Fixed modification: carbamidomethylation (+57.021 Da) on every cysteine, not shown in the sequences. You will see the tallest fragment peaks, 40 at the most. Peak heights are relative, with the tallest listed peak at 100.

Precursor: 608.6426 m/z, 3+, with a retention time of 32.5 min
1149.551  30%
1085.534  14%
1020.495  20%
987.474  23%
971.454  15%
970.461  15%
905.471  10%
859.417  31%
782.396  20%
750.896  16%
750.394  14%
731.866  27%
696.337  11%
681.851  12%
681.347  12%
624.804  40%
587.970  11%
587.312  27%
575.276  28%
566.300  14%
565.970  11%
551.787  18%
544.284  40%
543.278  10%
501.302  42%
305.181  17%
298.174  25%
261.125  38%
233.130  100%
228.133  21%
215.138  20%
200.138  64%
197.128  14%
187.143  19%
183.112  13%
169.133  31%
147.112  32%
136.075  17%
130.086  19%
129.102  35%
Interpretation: M(ox)LTTLVEDEM(ox)KPGSLK
Est. probability: 99%
Mods: oxidation on M1 and oxidation on M10; Elemental formula: C77H134N18O28S2; Mass error: +0.2 ppm; Intensity explained: 60%; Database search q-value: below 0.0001; From protein: 26S proteasome non-ATPase regulatory subunit 2 (rpn-1, Q9GZH5); Residues: 889-904
Peak annotations: 233.130 a2, 501.302 y5, 624.804 y11²⁺, 261.125 b2, 129.102 y1-H2O, 147.112 y1, 1149.551 y10, 575.276 y10²⁺, 731.866 y13²⁺, 298.174 b3-CH4SO, 1020.495 y9, 782.396 y14²⁺, 215.138 internal LT, 187.143 internal LT-CO, 130.086 y1-NH3, 750.896 y14-CH4SO²⁺ iso1, 197.128 b2-CH4SO, 750.394 y14-CH4SO²⁺, 681.851 y12²⁺ iso1, 681.347 y12²⁺, 543.278 y10-CH4SO²⁺, 905.471 y8

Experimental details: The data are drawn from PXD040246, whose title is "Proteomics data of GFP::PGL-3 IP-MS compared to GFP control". The sample was obtained from Caenorhabditis elegans. The sample: material: embryos; treatment: heat stress (26 °C); extract: GFP-Trap immunoprecipitation. The protease used was trypsin. How were the spectra acquired? On Orbitrap Exploris 480, using HCD.